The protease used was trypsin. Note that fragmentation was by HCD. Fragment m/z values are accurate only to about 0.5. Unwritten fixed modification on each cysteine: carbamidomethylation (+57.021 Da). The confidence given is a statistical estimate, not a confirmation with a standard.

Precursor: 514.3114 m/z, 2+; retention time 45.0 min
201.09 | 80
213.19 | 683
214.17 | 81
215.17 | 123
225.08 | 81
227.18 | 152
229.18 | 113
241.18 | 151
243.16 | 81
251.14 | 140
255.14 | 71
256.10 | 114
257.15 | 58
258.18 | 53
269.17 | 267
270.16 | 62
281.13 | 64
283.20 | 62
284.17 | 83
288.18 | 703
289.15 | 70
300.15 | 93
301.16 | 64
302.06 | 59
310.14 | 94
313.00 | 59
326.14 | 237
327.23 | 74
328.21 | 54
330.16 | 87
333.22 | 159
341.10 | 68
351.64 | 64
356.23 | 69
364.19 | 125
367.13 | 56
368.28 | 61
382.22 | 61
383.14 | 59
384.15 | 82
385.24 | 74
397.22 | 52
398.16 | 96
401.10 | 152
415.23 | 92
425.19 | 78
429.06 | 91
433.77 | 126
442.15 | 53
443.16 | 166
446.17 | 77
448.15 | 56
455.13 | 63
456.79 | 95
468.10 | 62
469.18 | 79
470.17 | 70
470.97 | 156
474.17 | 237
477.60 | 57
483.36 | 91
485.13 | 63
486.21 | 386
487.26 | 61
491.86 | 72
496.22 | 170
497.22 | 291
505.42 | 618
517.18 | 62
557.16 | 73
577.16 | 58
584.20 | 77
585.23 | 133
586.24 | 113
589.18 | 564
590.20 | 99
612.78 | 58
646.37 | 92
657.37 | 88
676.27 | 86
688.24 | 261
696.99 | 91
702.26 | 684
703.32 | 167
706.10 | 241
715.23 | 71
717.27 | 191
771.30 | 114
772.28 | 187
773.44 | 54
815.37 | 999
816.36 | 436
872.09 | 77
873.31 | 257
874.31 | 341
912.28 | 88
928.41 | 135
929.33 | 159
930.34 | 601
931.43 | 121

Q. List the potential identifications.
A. {"VLLIDADLR": 0.99}

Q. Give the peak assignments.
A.
288.18 → y2+ +LR
474.17 → y4+ +AD
589.18 → y5+ +D
702.26 → y6+ +I
351.64 → y6++
815.37 → y7+ +L
928.41 → y8+ +L
213.19 → b2+ +VL
326.14 → b3+ +L
505.42 → precursor-H2O++
590.20 → y5+ isotope
703.32 → y6+ isotope
816.36 → y7+ isotope

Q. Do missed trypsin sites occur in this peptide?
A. None.